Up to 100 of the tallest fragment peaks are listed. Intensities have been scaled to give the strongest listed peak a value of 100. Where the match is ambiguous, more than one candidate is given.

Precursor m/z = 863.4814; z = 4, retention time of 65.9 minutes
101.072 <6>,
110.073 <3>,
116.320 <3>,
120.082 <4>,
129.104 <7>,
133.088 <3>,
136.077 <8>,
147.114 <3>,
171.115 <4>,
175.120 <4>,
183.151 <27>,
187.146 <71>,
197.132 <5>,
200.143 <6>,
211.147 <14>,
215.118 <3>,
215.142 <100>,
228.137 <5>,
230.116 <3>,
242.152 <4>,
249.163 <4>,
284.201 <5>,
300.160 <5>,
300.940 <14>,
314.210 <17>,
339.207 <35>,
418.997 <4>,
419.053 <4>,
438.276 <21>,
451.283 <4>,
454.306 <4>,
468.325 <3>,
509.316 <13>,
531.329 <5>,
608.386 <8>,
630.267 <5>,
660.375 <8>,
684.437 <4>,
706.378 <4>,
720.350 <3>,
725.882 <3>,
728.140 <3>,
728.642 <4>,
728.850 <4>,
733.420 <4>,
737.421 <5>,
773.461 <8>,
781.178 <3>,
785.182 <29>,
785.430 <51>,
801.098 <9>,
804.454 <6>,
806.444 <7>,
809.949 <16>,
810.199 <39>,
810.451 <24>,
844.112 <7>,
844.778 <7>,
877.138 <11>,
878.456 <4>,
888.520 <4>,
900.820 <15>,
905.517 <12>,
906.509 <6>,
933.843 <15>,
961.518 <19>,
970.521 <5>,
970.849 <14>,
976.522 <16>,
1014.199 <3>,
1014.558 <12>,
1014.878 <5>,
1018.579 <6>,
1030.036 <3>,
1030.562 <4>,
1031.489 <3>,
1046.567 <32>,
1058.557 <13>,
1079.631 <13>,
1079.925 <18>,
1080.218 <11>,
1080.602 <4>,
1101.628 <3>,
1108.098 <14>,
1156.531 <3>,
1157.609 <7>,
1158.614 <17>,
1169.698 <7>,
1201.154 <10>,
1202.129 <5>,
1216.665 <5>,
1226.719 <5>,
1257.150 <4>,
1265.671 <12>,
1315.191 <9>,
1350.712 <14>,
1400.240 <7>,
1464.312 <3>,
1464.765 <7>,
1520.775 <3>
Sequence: TIVPIQVAVESVVGHPQFVSFDAEKLEGSLVR [very strong]
Chemical formula: C157H252N40O47; Calculated monoisotopic mass: 3449.8559 Da; Error: +11.8 ppm; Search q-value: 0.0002; Observed mass: 3449.896 Da; Residues the ladder does not order: T1-I2, P16-V19, S20-F21, A23-E24, G28-V31
Identified fragments: [(215.142, "b2"), (187.146, "a2"), (785.430, "y29⁴⁺ iso1"), (810.199, "y30⁴⁺ iso1"), (339.207, "internal-PIQ"), (1046.567, "y29³⁺"), (785.182, "y29⁴⁺"), (183.151, "internal-PI-CO"), (810.451, "y30⁴⁺ iso2"), (438.276, "internal-VPIQ"), (961.518, "y17²⁺"), (314.210, "b3"), (809.949, "y30⁴⁺"), (976.522, "y27³⁺"), (900.820, "y25³⁺"), (933.843, "y26³⁺"), (1108.098, "y20²⁺"), (1350.712, "y25²⁺"), (211.147, "internal-PI"), (509.316, "internal-PIQVA"), (1058.557, "y19²⁺"), (1265.671, "y23²⁺"), (877.138, "y24³⁺"), (1201.154, "y22²⁺"), (1315.191, "y24²⁺"), (801.098, "y22³⁺"), (608.386, "internal-PIQVAV"), (773.461, "y7"), (660.375, "y6"), (844.112, "y23³⁺"), (1157.609, "y21²⁺"), (1400.240, "y26²⁺"), (101.072, "Q immonium"), (200.143, "internal-QV-CO"), (1216.665, "y11"), (228.137, "internal-QV"), (1202.129, "b23-H2O²⁺"), (531.329, "y5"), (300.160, "internal-AVE"), (197.132, "b2-H2O"), (175.120, "y1"), (451.283, "y8²⁺"), (120.082, "F immonium"), (242.152, "internal-IQ"), (171.115, "internal-VA"), (1257.150, "y23-NH3²⁺"), (1030.036, "y18²⁺"), (110.073, "H immonium"), (725.882, "y13²⁺"), (1101.628, "y10"), (1014.199, "y28³⁺")]

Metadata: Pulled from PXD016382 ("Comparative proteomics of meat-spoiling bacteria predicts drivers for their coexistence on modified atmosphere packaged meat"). Sample details: material: bacterial cells; medium: meat simulation medium; time: exponential growth phase. Digest: trypsin. The fragmentation method was HCD, and the measurements were made on Q Exactive HF-X.